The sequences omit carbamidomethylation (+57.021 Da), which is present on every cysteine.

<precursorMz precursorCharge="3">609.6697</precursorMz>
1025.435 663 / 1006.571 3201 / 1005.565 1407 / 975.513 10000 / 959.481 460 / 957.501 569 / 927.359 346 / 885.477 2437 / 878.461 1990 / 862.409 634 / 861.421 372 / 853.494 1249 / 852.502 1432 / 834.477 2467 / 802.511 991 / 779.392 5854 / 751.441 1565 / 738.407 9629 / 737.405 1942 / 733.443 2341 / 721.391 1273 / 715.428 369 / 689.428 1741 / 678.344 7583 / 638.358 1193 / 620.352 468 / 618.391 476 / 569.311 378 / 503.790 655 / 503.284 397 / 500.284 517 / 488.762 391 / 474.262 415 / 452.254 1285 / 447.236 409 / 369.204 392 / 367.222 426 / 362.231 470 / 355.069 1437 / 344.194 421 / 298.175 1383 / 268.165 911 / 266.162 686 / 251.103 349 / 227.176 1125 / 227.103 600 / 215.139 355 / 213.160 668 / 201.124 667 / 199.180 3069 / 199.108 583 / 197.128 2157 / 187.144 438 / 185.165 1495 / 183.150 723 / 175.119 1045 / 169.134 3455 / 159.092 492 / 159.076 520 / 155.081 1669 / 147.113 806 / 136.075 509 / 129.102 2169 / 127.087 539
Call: HKLTGTLTPVTPESFAK (0.99)
Molecular formula: C83H135N21O25
Calculated monoisotopic mass: 1825.9938 Da
Intensity explained: 53%
Source protein: C3H1-type domain-containing protein (SMACR_02479, A0A8S8ZN03)
Organism: Sordaria macrospora
Fragment ions: 129.102 (y1-H2O), 147.113 (y1), 159.076 (internal TG), 169.134 (internal PV-CO), 187.144 (internal LT-CO), 197.128 (internal PV), 199.108 (internal TP), 201.124 (y2-NH3), 215.139 (internal LT), 227.103 (internal PE), 266.162 (b2), 298.175 (internal TPV), 367.222 (b7-H2O^2), 452.254 (y4), 620.352 (b6-H2O), 638.358 (b6), 678.344 (y6), 733.443 (b7-H2O), 751.441 (b7), 779.392 (y7), 834.477 (b8-H2O), 852.502 (b8), 861.421 (y8-NH3), 878.461 (y8), 957.501 (y9-H2O), 975.513 (y9)

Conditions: The sample analysed here came from Sordaria macrospora. Sample conditions: strain: R19027 (wild type); genotype: wild type; genome: PRJNA391581; material: mycelium; time: 7 days; medium: BMM liquid medium; method: trypsin digestion, pH 8. Proteins were digested with trypsin.